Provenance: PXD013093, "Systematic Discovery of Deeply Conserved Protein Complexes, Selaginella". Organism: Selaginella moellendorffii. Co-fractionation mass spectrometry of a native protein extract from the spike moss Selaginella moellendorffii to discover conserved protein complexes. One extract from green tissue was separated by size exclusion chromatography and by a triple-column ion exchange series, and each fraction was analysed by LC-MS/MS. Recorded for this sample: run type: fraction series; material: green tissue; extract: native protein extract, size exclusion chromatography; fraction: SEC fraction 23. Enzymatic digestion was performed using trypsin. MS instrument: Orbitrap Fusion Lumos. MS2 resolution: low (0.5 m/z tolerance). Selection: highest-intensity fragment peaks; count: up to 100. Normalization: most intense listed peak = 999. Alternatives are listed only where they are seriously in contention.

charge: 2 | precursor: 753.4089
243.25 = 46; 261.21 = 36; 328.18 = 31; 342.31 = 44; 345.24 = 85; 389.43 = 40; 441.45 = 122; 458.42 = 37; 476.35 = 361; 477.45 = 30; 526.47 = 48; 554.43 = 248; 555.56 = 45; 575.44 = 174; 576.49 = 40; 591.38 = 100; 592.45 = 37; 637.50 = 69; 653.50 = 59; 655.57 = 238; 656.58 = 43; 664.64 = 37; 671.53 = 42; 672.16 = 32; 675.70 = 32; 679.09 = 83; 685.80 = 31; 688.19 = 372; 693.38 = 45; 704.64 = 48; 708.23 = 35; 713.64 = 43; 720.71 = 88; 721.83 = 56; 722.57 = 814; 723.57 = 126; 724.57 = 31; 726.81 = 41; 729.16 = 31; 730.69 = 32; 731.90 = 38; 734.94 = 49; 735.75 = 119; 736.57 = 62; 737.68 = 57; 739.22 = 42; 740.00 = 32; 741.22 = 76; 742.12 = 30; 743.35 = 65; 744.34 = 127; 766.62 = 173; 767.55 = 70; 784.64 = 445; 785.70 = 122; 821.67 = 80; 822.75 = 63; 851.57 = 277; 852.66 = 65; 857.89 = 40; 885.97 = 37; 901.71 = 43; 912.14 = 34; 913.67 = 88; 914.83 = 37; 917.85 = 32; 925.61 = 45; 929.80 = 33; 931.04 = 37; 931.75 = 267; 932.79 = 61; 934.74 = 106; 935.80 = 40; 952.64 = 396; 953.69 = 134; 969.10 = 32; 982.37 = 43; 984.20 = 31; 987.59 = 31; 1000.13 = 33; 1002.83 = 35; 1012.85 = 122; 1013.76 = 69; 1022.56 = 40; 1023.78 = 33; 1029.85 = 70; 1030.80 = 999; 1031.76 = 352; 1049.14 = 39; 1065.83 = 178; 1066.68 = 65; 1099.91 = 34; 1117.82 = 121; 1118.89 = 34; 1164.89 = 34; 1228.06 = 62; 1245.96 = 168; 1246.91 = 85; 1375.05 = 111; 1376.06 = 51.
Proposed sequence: LVEVLTEFVSQEI
Posterior probability: 99%
Competing matches: -
Modifications: none; Formula: C69H112N14O23; Monoisotopic mass: 1504.8025 Da; Error: +0.5 ppm; Backbone bonds with an ion: 9 of 12; Precursor neutral mass: 1504.803 Da; Order not shown by the fragments: L1-E3, E12-I13
Marked peaks:
b3 342.31
y3 389.43
b4 441.45
y4-H2O 458.42
y4 476.35
y4+i 477.45
a5 526.47
b5 554.43
b5+i 555.56
y5 575.44
y5+i 576.49
b6-H2O 637.50
b6 655.57
b6+i 656.58
y6-H2O 704.64
y6 722.57
y6+i 723.57
precursor-H2O^2 744.34
b7-H2O 766.62
b7-H2O+i 767.55
b7 784.64
b7+i 785.70
y7 851.57
y7+i 852.66
b8-H2O 913.67
b8-H2O+i 914.83
b8 931.75
b8+i 932.79
y8 952.64
y8+i 953.69
b9-H2O 1012.85
b9-H2O+i 1013.76
b9 1030.80
b9+i 1031.76
y9 1065.83
y9+i 1066.68
b10 1117.82
b10+i 1118.89
b11 1245.96
b11+i 1246.91